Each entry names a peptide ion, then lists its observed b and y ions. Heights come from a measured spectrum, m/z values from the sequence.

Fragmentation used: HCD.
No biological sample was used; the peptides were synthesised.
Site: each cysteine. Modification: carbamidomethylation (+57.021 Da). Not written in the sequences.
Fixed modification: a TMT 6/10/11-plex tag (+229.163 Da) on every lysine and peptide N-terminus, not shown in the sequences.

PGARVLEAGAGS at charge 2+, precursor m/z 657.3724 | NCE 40
106.050 21 y1
163.071 42 y2
234.108 6 y3
291.130 5 y4
362.167 4 y5
384.244 10 b2
412.271 16 b6^2
455.282 19 b3
476.793 80 b7^2
512.311 24 b8^2
540.822 100 b9^2
576.340 48 b10^2
604.851 37 b11^2
611.383 6 b4
710.451 3 b5
823.535 3 b6
859.463 3 y9
930.500 4 y10
952.578 18 b7
987.522 13 y11
1023.615 9 b8
1080.636 15 b9

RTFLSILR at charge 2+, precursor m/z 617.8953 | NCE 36
175.119 100 y1
288.203 5 y2
301.205 1 y5^2
374.239 1 b4^2
386.271 16 b1
401.287 1 y3
417.755 14 b5^2
474.297 16 b6^2
487.319 2 b2
488.319 3 y4
530.839 22 b7^2
601.403 3 y5
634.387 3 b3
747.471 3 b4
748.472 10 y6
834.503 14 b5
849.519 33 y7
947.588 22 b6
1060.672 43 b7

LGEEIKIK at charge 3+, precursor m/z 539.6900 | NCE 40
343.254 49 b1
376.276 100 y1
400.276 16 b2
423.812 19 y3^2
480.355 40 y4^2
489.360 69 y2
529.318 46 b3
544.876 29 y5^2
564.855 49 b6^2
609.397 12 y6^2
621.397 21 b7^2
637.908 97 y7^2
658.361 70 b4
771.445 34 b5
846.618 18 y3
959.702 8 y4
1128.703 3 b6
1274.808 8 y7